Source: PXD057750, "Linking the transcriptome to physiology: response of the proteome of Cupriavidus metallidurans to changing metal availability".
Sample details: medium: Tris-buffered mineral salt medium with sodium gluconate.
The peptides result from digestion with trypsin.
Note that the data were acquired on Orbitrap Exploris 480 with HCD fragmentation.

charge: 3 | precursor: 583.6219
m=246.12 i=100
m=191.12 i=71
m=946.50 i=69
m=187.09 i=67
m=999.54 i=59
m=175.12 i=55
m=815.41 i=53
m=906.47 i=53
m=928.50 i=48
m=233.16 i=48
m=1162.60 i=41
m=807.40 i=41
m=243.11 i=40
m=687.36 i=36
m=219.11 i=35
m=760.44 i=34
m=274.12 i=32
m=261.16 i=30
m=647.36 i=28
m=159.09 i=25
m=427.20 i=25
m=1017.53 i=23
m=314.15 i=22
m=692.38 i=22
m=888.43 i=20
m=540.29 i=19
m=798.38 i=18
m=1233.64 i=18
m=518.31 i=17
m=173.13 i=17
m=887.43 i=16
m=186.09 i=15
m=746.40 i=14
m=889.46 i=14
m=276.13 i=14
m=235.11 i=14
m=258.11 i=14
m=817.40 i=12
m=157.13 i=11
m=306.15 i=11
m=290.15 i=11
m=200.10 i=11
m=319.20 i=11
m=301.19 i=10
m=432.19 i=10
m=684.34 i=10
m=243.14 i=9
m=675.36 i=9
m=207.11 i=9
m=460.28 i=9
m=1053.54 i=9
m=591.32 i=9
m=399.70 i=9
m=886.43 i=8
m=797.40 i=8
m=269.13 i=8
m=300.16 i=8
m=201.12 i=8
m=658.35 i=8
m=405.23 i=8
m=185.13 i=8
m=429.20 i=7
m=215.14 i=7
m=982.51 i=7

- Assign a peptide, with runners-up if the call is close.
  1. SWGGQAYAIQFLHDR: very high

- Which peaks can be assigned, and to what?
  {"a2": 246.12, "y8": 999.54, "y1": 175.12, "y6": 815.41, "y7": 928.50, "y9": 1162.60, "internal GGQ": 243.11, "y5": 687.36, "b2": 274.12, "Imm-W": 159.09, "y3": 427.20, "internal GGQA": 314.15, "y4": 540.29, "y6-NH3": 798.38, "y10": 1233.64, "y2": 290.15, "y6-H2O": 797.40, "y8-NH3": 982.51}

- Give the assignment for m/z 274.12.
  m/z 274.12 represents b2, namely the first 2 residues (SW), charge 1+.

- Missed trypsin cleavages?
  It has none.

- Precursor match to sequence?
  The mass error is +0.5 ppm, as the calculated m/z is 583.6216.